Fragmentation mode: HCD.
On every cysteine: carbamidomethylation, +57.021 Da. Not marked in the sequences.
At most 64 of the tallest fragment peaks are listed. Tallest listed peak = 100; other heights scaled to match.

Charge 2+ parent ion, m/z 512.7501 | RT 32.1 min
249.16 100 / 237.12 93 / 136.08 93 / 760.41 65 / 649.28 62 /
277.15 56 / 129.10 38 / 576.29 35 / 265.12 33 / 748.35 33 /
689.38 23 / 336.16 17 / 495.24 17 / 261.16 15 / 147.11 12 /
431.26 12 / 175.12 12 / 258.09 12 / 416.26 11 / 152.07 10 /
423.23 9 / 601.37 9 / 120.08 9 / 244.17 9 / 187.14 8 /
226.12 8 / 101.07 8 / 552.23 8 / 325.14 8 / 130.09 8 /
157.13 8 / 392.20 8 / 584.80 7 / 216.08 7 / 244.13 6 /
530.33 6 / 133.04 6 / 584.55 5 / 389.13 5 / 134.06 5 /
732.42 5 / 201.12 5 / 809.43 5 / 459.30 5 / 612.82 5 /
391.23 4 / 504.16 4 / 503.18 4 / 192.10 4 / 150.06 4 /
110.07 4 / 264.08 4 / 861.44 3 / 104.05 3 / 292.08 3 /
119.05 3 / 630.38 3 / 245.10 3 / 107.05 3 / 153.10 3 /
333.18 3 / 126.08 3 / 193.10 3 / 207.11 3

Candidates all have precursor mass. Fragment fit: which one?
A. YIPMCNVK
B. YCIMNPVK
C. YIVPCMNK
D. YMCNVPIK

Candidate C.

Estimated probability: 0.99
Peak annotations:
249.16	a2
136.08	Imm-Y
649.28	y5
277.15	b2
129.10	y1-H2O
748.35	y6
261.16	y2
147.11	y1
258.09	int(PC)
552.23	y4
325.14	y5++
130.09	y1-NH3
392.20	y3
244.13	y2-NH3
133.04	Imm-C(cam)
389.13	int(PCM)
503.18	int(PCMN)
264.08	int(CM-CO)
861.44	y7
104.05	Imm-M
292.08	int(CM)